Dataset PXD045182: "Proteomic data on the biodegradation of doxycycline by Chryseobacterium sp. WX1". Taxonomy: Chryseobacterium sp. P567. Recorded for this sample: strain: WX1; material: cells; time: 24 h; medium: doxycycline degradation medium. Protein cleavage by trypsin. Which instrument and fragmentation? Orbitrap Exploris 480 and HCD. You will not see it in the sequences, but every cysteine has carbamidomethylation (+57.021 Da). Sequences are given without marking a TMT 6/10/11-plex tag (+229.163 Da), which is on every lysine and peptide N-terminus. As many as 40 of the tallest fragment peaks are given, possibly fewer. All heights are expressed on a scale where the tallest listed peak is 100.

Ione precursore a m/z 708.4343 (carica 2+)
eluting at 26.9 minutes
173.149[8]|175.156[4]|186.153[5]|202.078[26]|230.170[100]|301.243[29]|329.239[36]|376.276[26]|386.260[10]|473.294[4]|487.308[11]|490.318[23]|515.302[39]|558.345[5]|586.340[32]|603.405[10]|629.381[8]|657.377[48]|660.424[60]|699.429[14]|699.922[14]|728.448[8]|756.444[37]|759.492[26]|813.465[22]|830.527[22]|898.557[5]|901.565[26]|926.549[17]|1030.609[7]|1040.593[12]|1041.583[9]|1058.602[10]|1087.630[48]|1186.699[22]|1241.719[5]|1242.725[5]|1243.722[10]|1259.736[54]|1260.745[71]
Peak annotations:
- 230.170: tag ion
- 301.243: a(1)
- 329.239: b(1)
- 376.276: y(1)
- 386.260: b(2)
- 473.294: y(2)-NH3
- 487.308: a(3)
- 490.318: y(2)
- 515.302: b(3)
- 558.345: a(4)
- 586.340: b(4)
- 603.405: y(3)
- 629.381: a(5)
- 657.377: b(5)
- 660.424: y(4)
- 699.429: precursor-H2O^2+
- 699.922: precursor-NH3^2+
- 728.448: a(6)
- 756.444: b(6)
- 759.492: y(5)
- 813.465: b(7)
- 830.527: y(6)
- 898.557: a(8)
- 901.565: y(7)
- 926.549: b(8)
- 1030.609: y(8)
- 1040.593: b(9)
- 1087.630: y(9)
Best candidate: VGEAAVGLNK
Confidence: firm, 99%
Chemical formula: C57[13C]8H112N14[15N]2O18
Error: -0.6 ppm
Bonds covered: 9 of 9
From protein: Hemin ABC transporter substrate-binding protein (EU348_08890, A0A411DLP3)
Location: 276-285
Neutral mass: 1414.854 Da